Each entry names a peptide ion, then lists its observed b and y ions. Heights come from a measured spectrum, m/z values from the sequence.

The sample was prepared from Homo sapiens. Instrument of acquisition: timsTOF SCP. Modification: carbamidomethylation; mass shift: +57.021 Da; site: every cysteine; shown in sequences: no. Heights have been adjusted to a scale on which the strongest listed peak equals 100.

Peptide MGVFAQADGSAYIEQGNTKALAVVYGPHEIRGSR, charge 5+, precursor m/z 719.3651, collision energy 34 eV
288.138;44(b3) 435.206;24(b4) 475.274;40(y4) 476.260;56(y8 2+) 504.770;100(y9 2+)
506.243;18(b5) 586.302;38(y10 2+) 588.358;11(y5) 634.302;32(b6) 635.836;40(y11 2+)
685.370;31(y12 2+) 705.339;35(b7) 717.400;5(y6) 720.889;42(y13 2+) 812.950;39(y15 2+)
820.366;29(b8) 854.459;31(y7) 951.512;34(y8) 1008.533;11(y9) 1035.456;21(b11)
1141.604;30(y21 2+)

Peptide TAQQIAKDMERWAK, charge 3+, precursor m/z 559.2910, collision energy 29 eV
301.151;64(b3) 404.229;26(y3) 410.710;68(y6 2+) 429.209;90(b4) 468.224;95(y7 2+)
532.271;88(y8 2+) 542.293;10(b5) 560.330;57(y4) 567.790;100(y9 2+) 624.332;58(y10 2+)
688.361;69(y11 2+) 689.373;41(y5) 741.425;43(b7) 752.390;73(y12 2+) 765.380;46(b13 2+)
787.909;86(y13 2+) 820.413;62(y6) 856.452;56(b8) 935.440;90(y7) 1063.535;74(y8)
1134.572;45(y9)

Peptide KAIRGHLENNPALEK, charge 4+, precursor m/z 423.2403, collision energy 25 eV
276.155;51(y2) 279.168;68(y5 2+) 332.206;81(b6 2+) 388.748;47(b7 2+) 389.239;62(y3)
453.269;100(b8 2+) 460.277;97(y4) 469.325;53(b4) 510.291;88(b9 2+) 557.329;65(y5)
567.312;74(b10 2+) 663.405;67(b6) 772.421;27(b14 2+) 905.532;10(b8)

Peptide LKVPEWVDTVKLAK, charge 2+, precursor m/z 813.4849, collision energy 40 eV
218.150;19(y2) 242.186;17(b2) 331.234;38(y3) 341.255;100(b3) 459.329;32(y4)
558.397;26(y5) 567.350;47(b5) 659.445;42(y6) 753.429;40(b6) 774.472;20(y7)
873.540;33(y8) 967.525;13(b8) 1059.620;46(y9) 1068.572;6(b9) 1188.662;14(y10)
1285.715;30(y11)

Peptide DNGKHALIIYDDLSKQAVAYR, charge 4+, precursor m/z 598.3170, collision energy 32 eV
338.182;45(y2) 409.219;35(y3) 418.243;66(y7 2+) 425.233;37(b8 2+) 508.288;100(y4)
575.814;77(y10 2+) 579.325;52(y5) 620.820;35(b11 2+) 623.290;28(b6) 633.328;21(y11 2+)
678.333;63(b12 2+) 707.383;66(y6) 714.859;89(y12 2+) 736.374;23(b7) 771.402;64(y13 2+)
835.478;30(y7) 849.458;36(b8) 922.510;48(y8)

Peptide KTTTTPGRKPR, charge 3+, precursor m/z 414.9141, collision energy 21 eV
406.248;100(y7 2+) 456.772;44(y8 2+) 507.296;86(y9 2+) 556.368;46(y4) 557.820;13(y10 2+)
1013.585;57(y9)

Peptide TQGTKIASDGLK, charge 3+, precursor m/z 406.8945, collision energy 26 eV
260.197;71(y2) 287.135;46(b3) 317.218;25(y3) 432.245;38(y4) 451.733;21(b9 2+)
495.285;58(y10 2+) 519.277;26(y5) 590.314;100(y6) 703.398;46(y7) 831.493;23(y8)

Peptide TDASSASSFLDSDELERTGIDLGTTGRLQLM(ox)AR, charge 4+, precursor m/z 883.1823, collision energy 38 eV
217.082;88(b2) 288.119;95(b3) 375.151;95(b4) 610.332;45(y11 2+) 620.252;100(b7)
666.874;79(y12 2+) 724.388;87(y13 2+) 747.418;13(y6)

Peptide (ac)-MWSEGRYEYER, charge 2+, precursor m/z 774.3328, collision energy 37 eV
360.138;100(b2) 447.170;52(b3) 467.225;59(y3) 576.212;79(b4) 596.267;47(y4)
759.331;61(y5) 789.335;40(b6)

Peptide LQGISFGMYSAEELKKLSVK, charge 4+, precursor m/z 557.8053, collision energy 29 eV
242.150;62(b2) 299.171;43(b3) 333.213;30(y3) 446.297;27(y4) 499.287;14(b5)
537.332;26(y9 2+) 572.850;40(y10 2+) 574.392;31(y5) 616.366;100(y11 2+) 646.356;24(b6)
697.898;79(y12 2+) 702.487;37(y6) 703.377;26(b7) 815.571;21(y7) 834.418;29(b8)
865.463;26(y15 2+) 1073.656;60(y9)